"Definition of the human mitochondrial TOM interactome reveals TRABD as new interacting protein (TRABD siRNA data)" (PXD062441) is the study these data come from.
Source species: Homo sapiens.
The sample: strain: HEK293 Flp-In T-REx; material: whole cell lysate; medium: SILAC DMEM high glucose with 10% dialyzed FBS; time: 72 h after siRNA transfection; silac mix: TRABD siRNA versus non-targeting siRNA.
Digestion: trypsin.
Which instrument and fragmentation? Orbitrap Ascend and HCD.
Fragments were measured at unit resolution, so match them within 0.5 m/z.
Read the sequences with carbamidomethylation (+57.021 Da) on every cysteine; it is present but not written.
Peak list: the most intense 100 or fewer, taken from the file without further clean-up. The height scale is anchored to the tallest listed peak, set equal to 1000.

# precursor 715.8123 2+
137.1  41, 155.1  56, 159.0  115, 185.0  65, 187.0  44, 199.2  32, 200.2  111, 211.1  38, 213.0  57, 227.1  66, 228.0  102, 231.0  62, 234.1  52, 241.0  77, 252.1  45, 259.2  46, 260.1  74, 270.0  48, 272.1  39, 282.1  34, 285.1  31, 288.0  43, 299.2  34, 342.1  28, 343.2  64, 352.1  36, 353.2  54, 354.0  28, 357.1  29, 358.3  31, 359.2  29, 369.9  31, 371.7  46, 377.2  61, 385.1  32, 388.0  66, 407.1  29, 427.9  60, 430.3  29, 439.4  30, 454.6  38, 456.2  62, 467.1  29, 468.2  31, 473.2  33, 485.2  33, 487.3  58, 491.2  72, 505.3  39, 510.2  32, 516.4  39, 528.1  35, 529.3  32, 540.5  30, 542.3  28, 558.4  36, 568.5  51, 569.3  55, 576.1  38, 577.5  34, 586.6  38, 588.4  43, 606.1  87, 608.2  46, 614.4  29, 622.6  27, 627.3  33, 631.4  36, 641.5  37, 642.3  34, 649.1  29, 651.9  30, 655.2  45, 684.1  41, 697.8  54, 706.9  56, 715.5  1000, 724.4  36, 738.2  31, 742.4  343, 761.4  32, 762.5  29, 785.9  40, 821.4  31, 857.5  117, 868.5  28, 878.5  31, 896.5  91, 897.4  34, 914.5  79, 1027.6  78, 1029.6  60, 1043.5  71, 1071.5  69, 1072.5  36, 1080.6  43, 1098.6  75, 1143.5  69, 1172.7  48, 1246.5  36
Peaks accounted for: y(1) = 155.1, y(2) = 252.1, y(3) = 353.2, y(4) = 516.4, y(6) = 742.4, y(7) = 857.5, y(8) = 1043.5, y(9) = 1172.7, b(2) = 259.2, b(3) = 388.0, y(1)-H2O = 137.1, y(2)-H2O = 234.1, b(2)-H2O = 241.0, a(2) = 231.0, p-H2O(2+) = 706.9, imm W = 159.0
Candidate peptides:
1) EEEWDPEYTPK(+8) (99%)
PTMs: a heavy SILAC label on K11; Calculated mass: 1429.6129 Da; Precursor error: -2.0 ppm; Explained intensity: 22%; Bond coverage: 8 of 10; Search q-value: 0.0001